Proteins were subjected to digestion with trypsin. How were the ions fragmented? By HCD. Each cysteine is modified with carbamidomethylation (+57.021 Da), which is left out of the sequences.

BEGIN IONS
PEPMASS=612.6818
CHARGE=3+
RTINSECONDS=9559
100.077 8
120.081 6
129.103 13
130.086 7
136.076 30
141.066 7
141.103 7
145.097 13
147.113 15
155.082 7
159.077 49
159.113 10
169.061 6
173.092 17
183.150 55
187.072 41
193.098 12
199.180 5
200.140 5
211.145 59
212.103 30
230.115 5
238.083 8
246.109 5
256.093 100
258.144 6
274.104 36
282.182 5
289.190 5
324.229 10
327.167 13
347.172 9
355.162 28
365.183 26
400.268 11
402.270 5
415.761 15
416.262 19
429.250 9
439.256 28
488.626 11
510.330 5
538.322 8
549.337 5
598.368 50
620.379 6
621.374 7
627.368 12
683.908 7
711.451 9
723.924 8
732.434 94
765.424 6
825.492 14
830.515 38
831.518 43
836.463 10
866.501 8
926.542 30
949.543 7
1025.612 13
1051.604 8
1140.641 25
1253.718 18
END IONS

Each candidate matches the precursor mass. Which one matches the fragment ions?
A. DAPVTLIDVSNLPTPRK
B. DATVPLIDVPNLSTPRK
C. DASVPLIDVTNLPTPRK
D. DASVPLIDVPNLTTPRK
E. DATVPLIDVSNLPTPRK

Option: C; peptide: DASVPLIDVTNLPTPRK.

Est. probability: 0.99
Explained peaks: y1-H2O at 129.103, y1-NH3 at 130.086, y1 at 147.113, a2 at 159.077, b2-H2O at 169.061, PL-CO internal at 183.150, b2 at 187.072, PL internal at 211.145, a3 at 246.109, b3-H2O at 256.093, ASV internal at 258.144, b3 at 274.104, PLI internal at 324.229, b4-H2O at 355.162, y3 at 400.268, PLID internal at 439.256, PLIDV internal at 538.322, y5 at 598.368, y11^2+ at 627.368, y12^2+ at 683.908, y6 at 711.451, y13-NH3^2+ at 723.924, y13^2+ at 732.434, y7 at 825.492, b16-H2O^2+ at 836.463, y8 at 926.542, y9 at 1025.612, y10 at 1140.641, y11 at 1253.718